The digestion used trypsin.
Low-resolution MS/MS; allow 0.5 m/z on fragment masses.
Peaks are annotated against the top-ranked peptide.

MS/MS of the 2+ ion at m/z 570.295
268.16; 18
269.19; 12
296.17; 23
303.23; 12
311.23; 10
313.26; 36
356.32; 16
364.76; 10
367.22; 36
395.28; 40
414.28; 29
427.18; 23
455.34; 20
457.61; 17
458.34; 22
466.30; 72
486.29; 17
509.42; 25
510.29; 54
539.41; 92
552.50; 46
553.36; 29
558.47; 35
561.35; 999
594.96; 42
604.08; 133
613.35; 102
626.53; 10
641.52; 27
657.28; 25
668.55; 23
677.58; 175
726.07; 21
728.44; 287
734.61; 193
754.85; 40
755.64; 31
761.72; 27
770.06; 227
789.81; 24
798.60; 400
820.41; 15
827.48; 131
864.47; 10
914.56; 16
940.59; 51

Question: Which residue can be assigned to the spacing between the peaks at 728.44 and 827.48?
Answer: Between the peaks lies a gap of 99.04, matching valine (V), for which the residue mass is 99.07.

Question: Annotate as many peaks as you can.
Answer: y2 +QR = 303.23; y3 +Y = 466.30; y4 +F = 613.35; y5 +D = 728.44; y6 +V = 827.48; y6++ = 414.28; y7 +I = 940.59; b3 +QAI = 313.26; b3-NH3 = 296.17; b4-NH3 = 395.28; b5-H2O = 509.42; b5-NH3 = 510.29; prec-H2O++ = 561.35

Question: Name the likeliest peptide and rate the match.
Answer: QAIVDFYQR [0.99]

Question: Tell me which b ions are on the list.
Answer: b3.